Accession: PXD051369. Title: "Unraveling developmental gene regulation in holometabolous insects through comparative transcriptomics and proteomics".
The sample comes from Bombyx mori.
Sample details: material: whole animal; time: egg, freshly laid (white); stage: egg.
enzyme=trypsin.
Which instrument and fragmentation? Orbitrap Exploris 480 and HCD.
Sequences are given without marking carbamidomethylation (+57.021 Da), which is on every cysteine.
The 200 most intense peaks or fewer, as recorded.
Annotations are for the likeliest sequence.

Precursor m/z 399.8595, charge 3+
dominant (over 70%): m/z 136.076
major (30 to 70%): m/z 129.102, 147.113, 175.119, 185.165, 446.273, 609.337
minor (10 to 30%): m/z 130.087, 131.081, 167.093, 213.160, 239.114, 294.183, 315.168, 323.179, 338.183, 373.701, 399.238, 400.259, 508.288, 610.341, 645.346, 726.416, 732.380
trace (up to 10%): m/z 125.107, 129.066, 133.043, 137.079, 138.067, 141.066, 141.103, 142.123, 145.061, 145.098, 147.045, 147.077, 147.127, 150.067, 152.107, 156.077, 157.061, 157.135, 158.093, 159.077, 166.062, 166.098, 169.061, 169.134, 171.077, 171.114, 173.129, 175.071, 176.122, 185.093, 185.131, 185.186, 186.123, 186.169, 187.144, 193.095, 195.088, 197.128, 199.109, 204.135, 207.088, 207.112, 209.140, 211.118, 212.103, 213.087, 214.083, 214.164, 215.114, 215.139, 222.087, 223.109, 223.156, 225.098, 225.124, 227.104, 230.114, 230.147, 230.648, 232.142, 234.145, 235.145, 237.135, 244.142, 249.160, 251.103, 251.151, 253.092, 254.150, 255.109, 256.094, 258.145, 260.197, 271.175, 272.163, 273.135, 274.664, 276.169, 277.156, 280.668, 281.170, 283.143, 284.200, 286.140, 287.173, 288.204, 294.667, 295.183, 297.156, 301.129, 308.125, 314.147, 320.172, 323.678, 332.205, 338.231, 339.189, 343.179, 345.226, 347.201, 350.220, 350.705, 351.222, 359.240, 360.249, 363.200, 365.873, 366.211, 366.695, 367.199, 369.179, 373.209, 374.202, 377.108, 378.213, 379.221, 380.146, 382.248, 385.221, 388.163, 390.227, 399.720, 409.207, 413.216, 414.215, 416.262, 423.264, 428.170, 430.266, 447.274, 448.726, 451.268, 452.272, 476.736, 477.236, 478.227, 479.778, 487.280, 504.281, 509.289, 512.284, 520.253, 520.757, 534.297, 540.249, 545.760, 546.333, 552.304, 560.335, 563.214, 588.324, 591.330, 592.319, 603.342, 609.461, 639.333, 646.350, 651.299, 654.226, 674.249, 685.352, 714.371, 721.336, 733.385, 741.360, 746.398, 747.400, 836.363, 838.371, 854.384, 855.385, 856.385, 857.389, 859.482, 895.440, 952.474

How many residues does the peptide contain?
The peptide has 11 residues.

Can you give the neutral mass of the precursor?
It comes to 1196.557 Da, via (m/z − 1.00728) × 3.

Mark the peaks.
* 175.12 = y1 +R
* 232.14 = y2 +G
* 345.23 = y3 +I
* 508.29 = y4 +Y
* 645.35 = y5 +H
* 323.18 = y5++
* 732.38 = y6 +S
* 366.70 = y6++
* 895.44 = y7 +Y
* 952.47 = y8 +G
* 476.74 = y8++
* 520.25 = y9++ +S
* 159.08 = b2 +AS
* 158.09 = y1-NH3
* 215.11 = y2-NH3
* 714.37 = y6-H2O
* 141.07 = b2-H2O
* 131.08 = a2
* 308.13 = int(SGY)
* 388.16 = int(YSH)
* 414.22 = int(HYI)
* 136.08 = Y immonium
* 137.08 = Y immonium isotope
* 176.12 = y1 isotope
* 323.68 = y5++ isotope
* 367.20 = y6++ isotope
* 477.24 = y8++ isotope
* 509.29 = y4 isotope
* 520.76 = y9++ isotope
* 646.35 = y5 isotope
* 733.39 = y6 isotope

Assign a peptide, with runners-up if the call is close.
ASSGYSHYIGR
Confidence: 99%
Probably mixed in: THVLHYSALR/3 at m/z 399.56, with b2 239.11, y2 288.20, b3 338.18, y3 359.24, y4 446.27, b4 451.27, b5 588.32, y5 609.34, y6 746.40, y7 859.48